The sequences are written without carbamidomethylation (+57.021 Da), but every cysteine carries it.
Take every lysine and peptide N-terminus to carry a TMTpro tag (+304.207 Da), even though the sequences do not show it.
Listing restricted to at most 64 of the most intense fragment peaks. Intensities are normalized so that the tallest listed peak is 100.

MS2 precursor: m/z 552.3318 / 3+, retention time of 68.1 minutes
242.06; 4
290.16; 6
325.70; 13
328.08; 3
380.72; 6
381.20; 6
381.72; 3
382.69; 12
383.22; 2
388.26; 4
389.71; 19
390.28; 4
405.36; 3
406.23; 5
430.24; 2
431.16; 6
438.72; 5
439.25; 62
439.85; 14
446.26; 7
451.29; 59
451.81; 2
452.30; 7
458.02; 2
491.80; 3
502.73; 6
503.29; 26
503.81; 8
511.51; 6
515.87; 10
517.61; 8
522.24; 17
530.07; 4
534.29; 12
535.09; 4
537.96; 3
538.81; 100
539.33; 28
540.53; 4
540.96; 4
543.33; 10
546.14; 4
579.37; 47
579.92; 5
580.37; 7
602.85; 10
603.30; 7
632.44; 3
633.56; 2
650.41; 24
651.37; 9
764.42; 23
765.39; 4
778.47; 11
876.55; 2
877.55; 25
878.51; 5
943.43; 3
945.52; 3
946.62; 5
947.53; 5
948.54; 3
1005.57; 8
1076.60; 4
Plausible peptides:
#1 MSQLLQAQK (favoured)
#2 M[Oxidation]AQLLQAQK (outside chance)
More than one sequence is compatible with the scan.
Measured neutral mass: 1653.974 Da
Peak labels under the best match:
242.06; 4 = none
290.16; 6 = y2(2+)
325.70; 13 = y3(2+)
328.08; 3 = none
380.72; 6 = none
381.20; 6 = none
381.72; 3 = none
382.69; 12 = b4(2+)
383.22; 2 = none
388.26; 4 = none
389.71; 19 = y4(2+)
390.28; 4 = none
405.36; 3 = none
406.23; 5 = none
430.24; 2 = none
431.16; 6 = none
438.72; 5 = none
439.25; 62 = b5(2+)
439.85; 14 = none
446.26; 7 = y5(2+)
451.29; 59 = y1
451.81; 2 = none
452.30; 7 = none
458.02; 2 = none
491.80; 3 = none
502.73; 6 = none
503.29; 26 = b6(2+) or y6(2+)
503.81; 8 = none
511.51; 6 = none
515.87; 10 = none
517.61; 8 = none
522.24; 17 = none
530.07; 4 = none
534.29; 12 = none
535.09; 4 = none
537.96; 3 = none
538.81; 100 = b7(2+)
539.33; 28 = none
540.53; 4 = none
540.96; 4 = none
543.33; 10 = none
546.14; 4 = none
579.37; 47 = y2
579.92; 5 = none
580.37; 7 = none
602.85; 10 = b8(2+)
603.30; 7 = none
632.44; 3 = y3-H2O
633.56; 2 = none
650.41; 24 = y3
651.37; 9 = none
764.42; 23 = b4
765.39; 4 = b4+i
778.47; 11 = y4
876.55; 2 = none
877.55; 25 = b5
878.51; 5 = b5+i
943.43; 3 = none
945.52; 3 = none
946.62; 5 = none
947.53; 5 = none
948.54; 3 = none
1005.57; 8 = b6
1076.60; 4 = b7

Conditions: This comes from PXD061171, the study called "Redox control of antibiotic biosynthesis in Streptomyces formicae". The sample derives from Streptomyces formicae. Experimental condition: material: whole-cell biomass; medium: SFM agar; time: 5 days growth. The proteins underwent trypsin digestion. The measurements used Orbitrap Eclipse as the mass spectrometer and CID for fragmentation. Fragment tolerance: 0.5 m/z.